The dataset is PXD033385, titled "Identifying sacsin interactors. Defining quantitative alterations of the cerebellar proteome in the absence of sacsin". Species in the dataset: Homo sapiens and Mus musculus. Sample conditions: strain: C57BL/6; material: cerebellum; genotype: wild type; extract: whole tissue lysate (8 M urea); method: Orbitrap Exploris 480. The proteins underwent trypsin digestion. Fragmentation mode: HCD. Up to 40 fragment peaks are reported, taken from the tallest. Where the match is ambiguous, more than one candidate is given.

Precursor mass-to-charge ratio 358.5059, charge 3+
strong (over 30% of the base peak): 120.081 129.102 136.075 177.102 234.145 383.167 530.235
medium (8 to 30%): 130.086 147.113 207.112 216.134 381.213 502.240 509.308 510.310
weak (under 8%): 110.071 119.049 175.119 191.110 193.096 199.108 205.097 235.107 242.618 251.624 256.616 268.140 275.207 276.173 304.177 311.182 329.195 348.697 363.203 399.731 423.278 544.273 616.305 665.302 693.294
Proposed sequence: [Glu->pyro-Glu]-ERDFYFSK, 40%; else none of these, 60%
Assigned peaks: 147.113 (y1); 234.145 (y2); 381.213 (y3); 191.110 (y3^2); 544.273 (y4); 268.140 (b2); 383.167 (b3); 530.235 (b4); 693.294 (b5); 129.102 (y1-H2O); 130.086 (y1-NH3); 216.134 (y2-H2O); 363.203 (y3-H2O); 256.616 (b4-H2O^2); 502.240 (a4); 665.302 (a5); 207.112 (internal FS-CO); 235.107 (internal FS); 120.081 (immonium F); 136.075 (immonium Y)